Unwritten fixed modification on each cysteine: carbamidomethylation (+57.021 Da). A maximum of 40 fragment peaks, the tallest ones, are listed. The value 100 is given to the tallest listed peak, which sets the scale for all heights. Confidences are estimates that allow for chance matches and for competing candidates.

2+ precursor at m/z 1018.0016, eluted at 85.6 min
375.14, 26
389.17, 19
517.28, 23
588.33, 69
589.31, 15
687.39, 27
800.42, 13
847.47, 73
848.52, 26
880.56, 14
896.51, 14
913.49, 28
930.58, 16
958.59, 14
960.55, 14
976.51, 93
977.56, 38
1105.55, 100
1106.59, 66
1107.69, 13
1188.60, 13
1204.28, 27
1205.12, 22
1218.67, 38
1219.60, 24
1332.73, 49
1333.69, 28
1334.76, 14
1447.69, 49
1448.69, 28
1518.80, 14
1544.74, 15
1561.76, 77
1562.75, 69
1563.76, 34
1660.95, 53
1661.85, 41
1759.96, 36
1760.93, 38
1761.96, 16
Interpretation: FQVVNDNLEECVAQIEK [fairly high]
Theoretical neutral mass: 2033.9728 Da | Cleavages seen: 12 of 16 | Protein: Guanylate kinase (gmk, Q601H3) | Location: 172-188 | Organism: Mesomycoplasma hyopneumoniae | Precursor neutral mass: 2033.989 Da
Ions assigned: 1105.55 (y(9)), 976.51 (y(8)), 1561.76 (y(13)), 847.47 (y(7)), 1562.75 (y(13) 13C), 588.33 (y(5) or b(5)), 1106.59 (y(9) 13C), 1660.95 (y(14)), 1332.73 (y(11)), 1447.69 (y(12)), 1661.85 (y(14) 13C), 977.56 (y(8) 13C), 1218.67 (y(10)), 1760.93 (y(15) 13C), 1759.96 (y(15)), 1333.69 (y(11) 13C), 913.49 (b(8)-NH3), 1448.69 (y(12) 13C), 687.39 (y(6)), 375.14 (b(3)), 848.52 (y(7) 13C), 1219.60 (y(10) 13C), 517.28 (y(4)), 389.17 (y(3)), 930.58 (b(8)), 1544.74 (y(13)-NH3), 958.59 (y(8)-H2O), 880.56 (y(15) 2+), 1518.80 (b(13)), 1188.60 (b(10)), 800.42 (b(7)-NH3)

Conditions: The study covers Mesomycoplasma hyopneumoniae 232 and Mycoplasma feriruminatoris. Recorded for this sample: strain: 232; material: cells; medium: Hayflick medium without glucose with 0.5% sodium pyruvate; time: 48 h growth. Digestion protease: trypsin. MS/MS on LTQ Orbitrap Velos, fragmentation by CID. Low-resolution MS/MS; allow 0.5 m/z on fragment masses.